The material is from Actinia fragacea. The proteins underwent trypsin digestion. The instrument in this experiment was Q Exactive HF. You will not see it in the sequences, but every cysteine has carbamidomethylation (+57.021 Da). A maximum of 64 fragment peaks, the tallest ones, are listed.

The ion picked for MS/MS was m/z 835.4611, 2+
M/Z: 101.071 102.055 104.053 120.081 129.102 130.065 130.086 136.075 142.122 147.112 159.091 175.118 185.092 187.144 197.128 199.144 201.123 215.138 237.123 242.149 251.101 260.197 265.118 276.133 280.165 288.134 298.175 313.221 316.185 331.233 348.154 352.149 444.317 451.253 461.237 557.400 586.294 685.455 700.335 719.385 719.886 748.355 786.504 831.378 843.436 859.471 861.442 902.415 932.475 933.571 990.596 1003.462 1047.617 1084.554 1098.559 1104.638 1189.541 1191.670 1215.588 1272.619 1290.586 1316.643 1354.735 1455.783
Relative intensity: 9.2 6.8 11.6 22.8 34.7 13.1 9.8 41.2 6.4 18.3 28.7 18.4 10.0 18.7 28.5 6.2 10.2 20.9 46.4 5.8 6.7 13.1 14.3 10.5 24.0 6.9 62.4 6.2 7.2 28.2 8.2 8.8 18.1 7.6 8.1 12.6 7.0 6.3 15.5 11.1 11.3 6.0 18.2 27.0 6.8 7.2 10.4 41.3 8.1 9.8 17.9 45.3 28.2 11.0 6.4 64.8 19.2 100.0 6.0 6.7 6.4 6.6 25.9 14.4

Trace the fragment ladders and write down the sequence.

Precursor m/z 835.4611, charge 2+, neutral mass 1668.908 Da.

Stepping through the y ions from the C-terminus, beginning from water plus a proton (19.018):
y1 147.112: +128.094 = K
y2 260.197: +113.085 = L/I
y3 331.233: +71.036 = A
y4 444.317: +113.084 = L/I
y5 557.400: +113.083 = L/I
y6 685.455: +128.055 = Q
y7 786.504: +101.049 = T
y8 933.571: +147.067 = F
y9 990.596: +57.025 = G
y10 1047.617: +57.021 = G
y11 1104.638: +57.021 = G
y12 1191.670: +87.032 = S
y13 1354.735: +163.065 = Y
y14 1455.783: +101.048 = T
Delta mass, final y ion to intact peptide (MH+): 214.13 = a gap that may be L/I + T (this step gives no order)

Here is the b series, read from the N-terminus and starting from a proton (1.007):
b2 215.138: +214.131 = a gap that may be L/I + T (this step gives no order)
b3 316.185: +101.047 = T

Result: [gap 214.131]TYSGGGFTQLLALK, incomplete where a mass is shown. I and L are not distinguished.

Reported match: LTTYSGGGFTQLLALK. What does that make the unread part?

214.131 Da is LT, whose residues add up to 214.132.
Whole peptide: calculated 1668.909 Da, measured 1668.908.

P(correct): 99%
Ions assigned: immonium Q (101.071); immonium F (120.081); y1-H2O (129.102); y1-NH3 (130.086); immonium Y (136.075); y1 (147.112); a2 (187.144); b2-H2O (197.128); b2 (215.138); int. TY-CO (237.123); int. QL (242.149); int. YS (251.101); y2 (260.197); int. TY (265.118); b3-H2O (298.175); b3 (316.185); y3 (331.233); int. TYS (352.149); y4 (444.317); b4-H2O (461.237); y5 (557.400); y6 (685.455); y14-H2O²⁺ (719.385); y14-NH3²⁺ (719.886); y7 (786.504); y8 (933.571); y9 (990.596); y10 (1047.617); y11 (1104.638); y12 (1191.670); y13 (1354.735); y14 (1455.783)
Another precursor seems to contribute: KIAVGIDNESGMTWTAMNTYFR, 3+, precursor 835.74. Ions: y1 (175.118); b3 (313.221); y4 (586.294); y5 (700.335); y6 (831.378); y7 (902.415); y8 (1003.462); b11 (1084.554); y9 (1189.541); y10 (1290.586); b13 (1316.643)